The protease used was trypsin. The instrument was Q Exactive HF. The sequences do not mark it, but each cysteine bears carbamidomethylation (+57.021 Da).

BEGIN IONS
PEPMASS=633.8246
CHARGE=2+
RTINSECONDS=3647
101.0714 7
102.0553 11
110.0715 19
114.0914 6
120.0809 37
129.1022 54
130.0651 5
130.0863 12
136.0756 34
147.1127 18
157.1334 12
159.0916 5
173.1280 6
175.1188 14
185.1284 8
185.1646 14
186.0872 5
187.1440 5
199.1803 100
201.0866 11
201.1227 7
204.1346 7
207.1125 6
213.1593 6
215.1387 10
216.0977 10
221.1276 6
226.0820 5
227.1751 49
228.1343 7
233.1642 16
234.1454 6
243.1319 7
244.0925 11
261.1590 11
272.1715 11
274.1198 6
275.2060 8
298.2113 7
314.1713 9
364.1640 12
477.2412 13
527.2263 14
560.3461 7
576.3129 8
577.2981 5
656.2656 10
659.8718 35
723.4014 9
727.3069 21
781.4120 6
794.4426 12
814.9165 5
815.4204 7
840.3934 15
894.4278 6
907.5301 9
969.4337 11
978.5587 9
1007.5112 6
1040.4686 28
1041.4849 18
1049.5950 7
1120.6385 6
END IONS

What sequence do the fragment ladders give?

At charge 2+, a precursor m/z of 633.8246 gives a neutral mass of 1265.635 Da.

y ions: C-terminus first, starting mass water plus a proton (19.018):
y1 147.1127: +128.0949 = K
y2 204.1346: +57.0219 = G
y3 364.1640: +160.0294 = C(+57.02)
y4 527.2263: +163.0623 = Y
y5 656.2656: +129.0393 = E
y6 727.3069: +71.0413 = A
y7 840.3934: +113.0865 = L/I
y8 969.4337: +129.0403 = E
y9 1040.4686: +71.0349 = A
Step from the final y ion to the whole peptide (MH+): 226.17 = maybe L/I + L/I

b-ion ladder, read starting at the N-terminus, from a single proton (1.007):
b2 227.1751: +226.1678 = maybe L/I + L/I
b3 298.2113: +71.0362 = A

From these steps alone: <226.1678>AELAEYCGK. L stands for leucine or isoleucine, which have the same mass.

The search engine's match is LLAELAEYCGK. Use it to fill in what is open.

LL accounts for the 226.1678 gap (calc. 226.168).
Whole peptide: calculated 1265.633 Da, measured 1265.635.

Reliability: almost certain
Interpreted peaks:
imm(E): 102.0553
y(1)-H2O: 129.1022
y(1)-NH3: 130.0863
imm(Y): 136.0756
y(1): 147.1127
a(2): 199.1803
y(2): 204.1346
b(2): 227.1751
b(3): 298.2113
internal LAE: 314.1713
y(3): 364.1640
y(4): 527.2263
y(5): 656.2656
y(6): 727.3069
y(7): 840.3934
y(8): 969.4337
y(9): 1040.4686